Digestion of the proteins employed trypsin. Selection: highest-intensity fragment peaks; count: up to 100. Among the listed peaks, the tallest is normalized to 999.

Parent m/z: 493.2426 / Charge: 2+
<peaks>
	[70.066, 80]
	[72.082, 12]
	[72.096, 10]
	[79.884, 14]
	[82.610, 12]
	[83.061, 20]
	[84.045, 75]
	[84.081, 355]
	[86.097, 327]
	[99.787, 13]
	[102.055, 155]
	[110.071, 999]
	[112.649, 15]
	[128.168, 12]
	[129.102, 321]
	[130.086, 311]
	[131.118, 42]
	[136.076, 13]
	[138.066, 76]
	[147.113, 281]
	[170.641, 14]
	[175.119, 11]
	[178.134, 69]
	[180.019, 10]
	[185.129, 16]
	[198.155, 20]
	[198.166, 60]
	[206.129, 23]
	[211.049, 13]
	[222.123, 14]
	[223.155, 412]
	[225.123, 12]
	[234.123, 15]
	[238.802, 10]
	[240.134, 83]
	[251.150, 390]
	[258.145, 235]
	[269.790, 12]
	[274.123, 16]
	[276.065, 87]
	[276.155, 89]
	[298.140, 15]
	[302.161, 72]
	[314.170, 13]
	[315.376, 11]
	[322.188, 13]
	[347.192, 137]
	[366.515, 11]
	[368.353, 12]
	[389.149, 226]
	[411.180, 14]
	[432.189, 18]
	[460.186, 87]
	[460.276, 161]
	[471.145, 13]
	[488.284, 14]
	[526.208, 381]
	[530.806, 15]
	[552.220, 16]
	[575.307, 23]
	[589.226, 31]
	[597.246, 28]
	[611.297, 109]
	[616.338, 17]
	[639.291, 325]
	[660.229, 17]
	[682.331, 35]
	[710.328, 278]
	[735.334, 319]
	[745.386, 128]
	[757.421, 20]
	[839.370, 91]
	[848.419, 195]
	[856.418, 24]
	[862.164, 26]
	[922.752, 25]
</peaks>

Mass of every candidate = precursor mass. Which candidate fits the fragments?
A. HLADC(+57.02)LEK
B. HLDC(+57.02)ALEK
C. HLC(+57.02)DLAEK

HLC(+57.02)DLAEK, choice C. Count of matched b and y ions: 9 for A, 10 for B and 13 for C.

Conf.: 99%
Explained peaks: 147.113 y1, 276.155 y2, 347.192 y3, 460.276 y4, 575.307 y5, 735.334 y6, 848.419 y7, 251.150 b2, 411.180 b3, 526.208 b4, 639.291 b5, 710.328 b6, 839.370 b7, 129.102 y1-H2O, 130.086 y1-NH3, 258.145 y2-H2O, 223.155 a2, 611.297 a5, 682.331 a6, 185.129 int LA, 274.123 int LC(+57.02), 276.065 int C(+57.02)D, 314.170 int LAE, 389.149 int LC(+57.02)D, 460.186 int C(+57.02)DLA, 84.045 Imm-E-H2O, 84.081 Imm-K-NH3, 86.097 Imm-L/I, 102.055 Imm-E, 110.071 Imm-H